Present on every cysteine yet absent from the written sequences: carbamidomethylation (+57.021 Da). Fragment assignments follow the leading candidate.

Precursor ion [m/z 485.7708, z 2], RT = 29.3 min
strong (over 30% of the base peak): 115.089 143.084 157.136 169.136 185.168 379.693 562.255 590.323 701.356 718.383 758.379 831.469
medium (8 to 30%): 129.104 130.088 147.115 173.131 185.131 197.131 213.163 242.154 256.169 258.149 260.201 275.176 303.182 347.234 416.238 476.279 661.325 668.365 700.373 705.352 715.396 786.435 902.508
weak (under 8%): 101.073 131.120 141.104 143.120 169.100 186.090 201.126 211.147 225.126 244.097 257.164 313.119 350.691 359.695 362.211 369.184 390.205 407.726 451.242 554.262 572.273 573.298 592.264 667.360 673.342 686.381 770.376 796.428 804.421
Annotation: 147.115 -> y1, 275.176 -> y2, 390.205 -> y3, 562.255 -> y5, 661.325 -> y6, 758.379 -> y7, 379.693 -> y7^2+, 213.163 -> b2, 129.104 -> y1-H2O, 130.088 -> y1-NH3, 257.164 -> y2-H2O, 258.149 -> y2-NH3, 185.168 -> a2, 369.184 -> internal PVGD, 101.073 -> Imm-Q
Match: IVPVGDDQK
Estimated probability: 99%
Modified residues: none; Elemental formula: C42H71N11O15; Theoretical neutral mass: 969.5131 Da; Precursor mass error: +14.3 ppm; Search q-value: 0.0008; From protein: Tryptophan--tRNA ligase (trpS, A0A1D2LWH5); Measured neutral mass: 969.527 Da; Specificity: one end was not made by the enzyme; Order not shown by the fragments: I1-V2, G5-D6

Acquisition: Conditions of this sample: material: bacterial cells; medium: meat simulation medium; time: exponential growth phase. The protease used was trypsin. Recorded with HCD fragmentation (instrument: Q Exactive HF-X).